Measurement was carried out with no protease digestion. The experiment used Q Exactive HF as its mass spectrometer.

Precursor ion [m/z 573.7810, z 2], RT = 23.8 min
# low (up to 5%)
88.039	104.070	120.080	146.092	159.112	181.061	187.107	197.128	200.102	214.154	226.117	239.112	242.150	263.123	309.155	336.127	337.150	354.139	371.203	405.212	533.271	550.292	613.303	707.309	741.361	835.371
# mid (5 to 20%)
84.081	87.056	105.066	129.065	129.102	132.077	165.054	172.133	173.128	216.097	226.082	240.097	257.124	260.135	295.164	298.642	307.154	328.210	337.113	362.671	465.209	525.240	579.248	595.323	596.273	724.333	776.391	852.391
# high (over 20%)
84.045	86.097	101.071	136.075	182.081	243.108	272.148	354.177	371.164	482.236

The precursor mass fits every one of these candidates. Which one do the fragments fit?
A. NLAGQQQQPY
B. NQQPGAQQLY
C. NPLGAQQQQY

It is B, NQQPGAQQLY. Matched b and y fragment ions: 1 for A, 9 for B and 1 for C.

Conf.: 0.99
Peak assignments: imm(Q-NH3) at 84.045; imm(L/I) at 86.097; a1 at 87.056; imm(Q) at 101.071; GA internal at 129.065; imm(Y) at 136.075; y1 at 182.081; AQ internal at 200.102; QL-CO internal at 214.154; b2-NH3 at 226.082; QP internal at 226.117; QL internal at 242.150; b2 at 243.108; QQ internal at 257.124; y2 at 295.164; b3-NH3 at 354.139; QQP internal at 354.177; b3 at 371.164; y3-H2O at 405.212; PGAQQ internal at 482.236; b5 at 525.240; y4-H2O at 533.271; b6-NH3 at 579.248; PGAQQL internal at 595.323; b6 at 596.273; b7-NH3 at 707.309; b7 at 724.333; y7 at 776.391; b8-NH3 at 835.371; b8 at 852.391